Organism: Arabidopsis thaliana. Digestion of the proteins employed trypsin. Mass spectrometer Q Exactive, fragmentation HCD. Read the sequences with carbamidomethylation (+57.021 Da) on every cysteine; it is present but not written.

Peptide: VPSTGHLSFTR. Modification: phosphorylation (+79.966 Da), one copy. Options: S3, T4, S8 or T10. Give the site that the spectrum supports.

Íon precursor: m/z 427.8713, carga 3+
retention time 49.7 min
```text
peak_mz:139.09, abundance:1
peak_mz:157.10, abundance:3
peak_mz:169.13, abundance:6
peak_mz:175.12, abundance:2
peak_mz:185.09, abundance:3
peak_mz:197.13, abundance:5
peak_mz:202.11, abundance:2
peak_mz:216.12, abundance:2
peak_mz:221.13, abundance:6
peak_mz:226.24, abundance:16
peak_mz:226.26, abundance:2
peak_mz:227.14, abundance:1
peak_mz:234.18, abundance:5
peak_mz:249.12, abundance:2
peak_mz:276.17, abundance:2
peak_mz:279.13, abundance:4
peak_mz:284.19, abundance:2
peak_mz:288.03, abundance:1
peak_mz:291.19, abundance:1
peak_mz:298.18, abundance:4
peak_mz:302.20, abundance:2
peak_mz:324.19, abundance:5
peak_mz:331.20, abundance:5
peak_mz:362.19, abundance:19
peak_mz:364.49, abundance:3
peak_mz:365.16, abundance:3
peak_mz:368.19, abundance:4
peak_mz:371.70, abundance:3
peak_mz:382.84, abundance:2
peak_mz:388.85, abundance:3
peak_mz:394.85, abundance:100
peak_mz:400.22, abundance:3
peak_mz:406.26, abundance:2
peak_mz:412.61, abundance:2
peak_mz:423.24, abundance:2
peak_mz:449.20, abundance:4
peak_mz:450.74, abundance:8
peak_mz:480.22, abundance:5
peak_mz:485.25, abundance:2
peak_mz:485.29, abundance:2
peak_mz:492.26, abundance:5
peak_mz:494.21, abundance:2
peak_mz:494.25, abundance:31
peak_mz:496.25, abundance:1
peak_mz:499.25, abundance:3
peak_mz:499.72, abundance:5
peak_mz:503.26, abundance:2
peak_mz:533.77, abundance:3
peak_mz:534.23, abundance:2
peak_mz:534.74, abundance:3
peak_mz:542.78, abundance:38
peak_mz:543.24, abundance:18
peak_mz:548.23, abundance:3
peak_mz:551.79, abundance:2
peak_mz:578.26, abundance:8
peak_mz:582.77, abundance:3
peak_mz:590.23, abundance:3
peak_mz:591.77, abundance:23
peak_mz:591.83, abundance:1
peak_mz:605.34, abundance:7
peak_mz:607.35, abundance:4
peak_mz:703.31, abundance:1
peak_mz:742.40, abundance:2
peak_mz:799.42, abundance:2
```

VPSTGHLS(+79.97)FTR, with S8 as the site. A modification at S8 accounts for y2+ at 276.17 and y3+ at 423.24, whereas one at T10 does not. Ion evidence (y7++ at 449.20, y4+ at 590.23 and y5+ at 703.31) fits S8, not T4. Localization to S8 is in line with y7++ at 449.20, y8++ at 499.72 and y4+ at 590.23; localization to S3 is not.

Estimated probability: 98%
Annotation:
157.10  int. PS-CO
169.13  a2+
175.12  y1+
185.09  int. PS
197.13  b2+
221.13  int. FT-CO
249.12  int. FT
276.17  y2+
371.70  y6-H3PO4++
394.85  y10+++
400.22  y7-H3PO4++
423.24  y3+
449.20  y7++
450.74  y8-H3PO4++
480.22  int. PSTGH
492.26  y4-H3PO4+
494.25  y9-H3PO4++
499.72  y8++
534.23  y9-H2O++
542.78  y10-H3PO4++
543.24  y9++
582.77  y10-H2O++
590.23  y4+
591.77  y10++
605.34  y5-H3PO4+
703.31  y5+
742.40  y6-H3PO4+
799.42  y7-H3PO4+